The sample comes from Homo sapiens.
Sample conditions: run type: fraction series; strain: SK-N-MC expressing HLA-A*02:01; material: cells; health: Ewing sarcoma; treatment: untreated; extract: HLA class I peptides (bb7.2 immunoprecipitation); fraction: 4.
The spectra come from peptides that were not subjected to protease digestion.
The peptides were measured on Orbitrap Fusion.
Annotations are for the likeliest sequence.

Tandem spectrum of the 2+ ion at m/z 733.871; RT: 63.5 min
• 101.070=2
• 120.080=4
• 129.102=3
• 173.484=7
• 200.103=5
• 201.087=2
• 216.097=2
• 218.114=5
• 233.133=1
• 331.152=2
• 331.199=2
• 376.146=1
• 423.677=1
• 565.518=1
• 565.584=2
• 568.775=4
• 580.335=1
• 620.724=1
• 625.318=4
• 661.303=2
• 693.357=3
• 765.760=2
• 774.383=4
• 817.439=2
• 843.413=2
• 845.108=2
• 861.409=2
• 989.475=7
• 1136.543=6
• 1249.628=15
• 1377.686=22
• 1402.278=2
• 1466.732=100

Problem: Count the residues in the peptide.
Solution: The peptide is 12 residues long.

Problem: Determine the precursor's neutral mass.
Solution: 1465.727 Da, calculated as (m/z − 1.00728) × 2.

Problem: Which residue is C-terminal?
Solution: It is alanine (A).

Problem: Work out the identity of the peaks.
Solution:
218.11: y2 +QA
331.20: y3 +L
693.36: y6 +SQF
661.30: b5
774.38: b6 +I
861.41: b7 +S
989.48: b8 +Q
1136.54: b9 +F
568.78: b9^2
1249.63: b10 +L
625.32: b10^2
1377.69: b11 +Q
200.10: y2-18
201.09: y2-17
843.41: b7-18
1466.73: precursor
101.07: imm(Q)
120.08: imm(F)

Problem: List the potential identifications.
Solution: KQM(+15.99)EQISQFLQA
Est. probability: 99%
Alternatives: none in contention

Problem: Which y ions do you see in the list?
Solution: y2, y3 and y6.

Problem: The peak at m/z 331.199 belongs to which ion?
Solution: Ion: y3. m/z: 331.199. Corresponds to the last 3 residues (LQA), charge 1+.

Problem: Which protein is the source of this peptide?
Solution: Transgelin-2 (TAGLN2, P37802), residues 88 to 99.

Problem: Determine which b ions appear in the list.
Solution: b5, b6, b7, b8, b9, b10 and b11.